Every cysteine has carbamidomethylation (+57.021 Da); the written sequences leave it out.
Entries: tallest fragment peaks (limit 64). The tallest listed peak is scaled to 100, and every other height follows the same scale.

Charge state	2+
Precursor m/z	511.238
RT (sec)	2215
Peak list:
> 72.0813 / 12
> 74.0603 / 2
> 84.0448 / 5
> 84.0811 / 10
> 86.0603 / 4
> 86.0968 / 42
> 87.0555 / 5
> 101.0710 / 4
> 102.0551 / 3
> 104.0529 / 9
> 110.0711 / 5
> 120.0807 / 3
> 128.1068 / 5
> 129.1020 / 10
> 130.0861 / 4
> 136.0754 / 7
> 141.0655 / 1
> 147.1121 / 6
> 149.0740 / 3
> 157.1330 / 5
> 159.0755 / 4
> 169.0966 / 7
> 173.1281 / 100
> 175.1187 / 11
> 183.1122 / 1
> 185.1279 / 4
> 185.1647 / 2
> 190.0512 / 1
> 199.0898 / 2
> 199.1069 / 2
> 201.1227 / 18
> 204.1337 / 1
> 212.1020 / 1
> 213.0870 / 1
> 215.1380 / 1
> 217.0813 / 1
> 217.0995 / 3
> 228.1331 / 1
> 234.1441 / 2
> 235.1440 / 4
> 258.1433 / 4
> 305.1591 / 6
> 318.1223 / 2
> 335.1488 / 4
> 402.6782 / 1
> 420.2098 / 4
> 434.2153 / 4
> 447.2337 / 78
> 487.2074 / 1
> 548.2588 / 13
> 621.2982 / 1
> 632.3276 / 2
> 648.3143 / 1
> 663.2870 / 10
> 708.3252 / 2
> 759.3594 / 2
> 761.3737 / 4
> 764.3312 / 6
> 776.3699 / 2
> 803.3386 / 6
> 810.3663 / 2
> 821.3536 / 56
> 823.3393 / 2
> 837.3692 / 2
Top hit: SIGTDNVCR - high, 99%
Modifications: only the fixed ones
Chemical formula: C39H68N14O16S
Theoretical neutral mass: 1020.4658 Da
Backbone bonds with an ion: 7 of 8
Source protein: Importin-11 (Ipo11, Q8K2V6)
Residues: 255-263
Peak annotations: 175.12 = y1, 335.15 = y2, 434.22 = y3, 548.26 = y4, 663.29 = y5, 764.33 = y6, 821.35 = y7, 201.12 = b2, 258.14 = b3, 318.12 = y2-NH3, 803.34 = y7-H2O, 183.11 = b2-H2O, 173.13 = a2, 141.07 = internal GT-H2O, 159.08 = internal GT, 217.08 = internal TD, 72.08 = immonium V, 74.06 = immonium T, 86.10 = immonium L/I, 87.06 = immonium N

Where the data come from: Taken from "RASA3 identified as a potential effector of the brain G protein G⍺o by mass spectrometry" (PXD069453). Sample organism: Mus musculus. Conditions of this sample: material: whole brain lysate immunoprecipitate; treatment: anti-Gαo IP, GDP; dose: 100 µM nucleotide; extract: gel plug in-gel tryptic digest. Proteolytic enzyme: trypsin. What were the spectra measured on? Q Exactive Plus.